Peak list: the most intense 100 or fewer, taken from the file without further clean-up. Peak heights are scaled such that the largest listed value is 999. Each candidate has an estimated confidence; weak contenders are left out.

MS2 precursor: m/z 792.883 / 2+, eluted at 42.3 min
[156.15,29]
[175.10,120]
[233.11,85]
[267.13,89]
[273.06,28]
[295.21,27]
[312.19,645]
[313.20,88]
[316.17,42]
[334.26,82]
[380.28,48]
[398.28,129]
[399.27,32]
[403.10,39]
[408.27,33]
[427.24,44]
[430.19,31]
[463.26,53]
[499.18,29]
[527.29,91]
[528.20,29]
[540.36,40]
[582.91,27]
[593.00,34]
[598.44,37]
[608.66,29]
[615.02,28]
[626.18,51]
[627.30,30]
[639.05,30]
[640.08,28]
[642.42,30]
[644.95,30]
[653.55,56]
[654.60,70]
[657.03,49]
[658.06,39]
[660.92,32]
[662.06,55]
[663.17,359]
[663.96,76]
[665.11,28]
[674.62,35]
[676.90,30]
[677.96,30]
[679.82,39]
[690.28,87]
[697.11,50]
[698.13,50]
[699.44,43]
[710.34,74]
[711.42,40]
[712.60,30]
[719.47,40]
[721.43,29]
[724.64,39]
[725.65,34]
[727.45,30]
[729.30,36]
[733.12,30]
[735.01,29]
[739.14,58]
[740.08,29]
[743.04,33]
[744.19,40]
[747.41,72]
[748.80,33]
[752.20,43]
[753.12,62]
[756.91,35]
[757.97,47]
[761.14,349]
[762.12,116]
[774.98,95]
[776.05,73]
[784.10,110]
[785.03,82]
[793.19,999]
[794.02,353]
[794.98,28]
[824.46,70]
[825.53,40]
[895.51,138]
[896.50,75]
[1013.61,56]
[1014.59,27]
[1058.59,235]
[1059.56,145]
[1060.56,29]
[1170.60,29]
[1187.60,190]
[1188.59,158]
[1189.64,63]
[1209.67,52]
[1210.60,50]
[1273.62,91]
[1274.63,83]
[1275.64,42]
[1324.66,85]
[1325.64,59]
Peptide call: M(ox)LHEYANGLLDHR, 99%
Monoisotopic mass: 1583.7515 Da | Bond coverage: 11 of 12 | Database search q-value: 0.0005
Fragment ions:
312.19 y2
663.17 y11++
1058.59 y9
1187.60 y10
1188.59 y10 isotope
1059.56 y9 isotope
895.51 y8
398.28 b3
175.10 y1
784.10 precursor-H2O++
1273.62 b11
527.29 b4
690.28 b5
1324.66 y11
233.11 a2
1274.63 b11 isotope
896.50 y8 isotope
710.34 y6
824.46 y7
1325.64 y11 isotope
380.28 b3-H2O
427.24 y3
719.47 y12++
540.36 y4
711.42 y6 isotope
825.53 y7 isotope
399.27 b3 isotope
528.20 b4 isotope
1170.60 y10-NH3
499.18 a4
295.21 y2-NH3

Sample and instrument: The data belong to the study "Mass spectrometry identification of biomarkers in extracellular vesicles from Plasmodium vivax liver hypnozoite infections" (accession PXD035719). The sample: material: plasma extracellular vesicles. Peptides were generated by digestion with trypsin. Note that the data were acquired on Orbitrap Fusion Lumos with HCD fragmentation. Low-resolution MS/MS; allow 0.5 m/z on fragment masses.